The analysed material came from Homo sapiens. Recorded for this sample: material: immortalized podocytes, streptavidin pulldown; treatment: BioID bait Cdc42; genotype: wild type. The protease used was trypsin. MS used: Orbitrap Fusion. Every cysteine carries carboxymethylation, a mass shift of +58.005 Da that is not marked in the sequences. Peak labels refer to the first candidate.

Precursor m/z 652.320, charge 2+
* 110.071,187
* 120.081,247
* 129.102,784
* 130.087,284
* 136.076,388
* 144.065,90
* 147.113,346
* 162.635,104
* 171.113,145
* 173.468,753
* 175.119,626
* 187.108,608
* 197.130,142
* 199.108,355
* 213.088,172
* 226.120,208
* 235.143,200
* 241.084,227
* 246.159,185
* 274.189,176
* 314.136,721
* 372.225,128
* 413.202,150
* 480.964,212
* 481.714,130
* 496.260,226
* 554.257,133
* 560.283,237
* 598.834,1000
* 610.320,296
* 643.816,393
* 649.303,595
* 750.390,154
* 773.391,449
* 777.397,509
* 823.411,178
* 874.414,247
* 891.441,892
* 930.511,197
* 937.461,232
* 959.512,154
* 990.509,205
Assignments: y1 +R (175.119) | y2 +A (246.159) | y5 +CEI (649.303) | y6 +K (777.397) | y7 +N (891.441) | y8 +V (990.509) | b2 +(fo)-GL (199.108) | b3 +D (314.136) | b4 +V (413.202) | y7-17 (874.414) | a2 (171.113) | parent-17^2+ (643.816)
Candidate: (fo)-GLDVNKCEIAR - 0.85
Mods: formylation on the N-terminus; Molecular formula: C53H90N16O20S; Calculated mass: 1302.6238 Da; Share of listed intensity explained: 37%; Protein match: Coronin-1C (CORO1C, Q9ULV4); Residues: 324-334; Taxon: Homo sapiens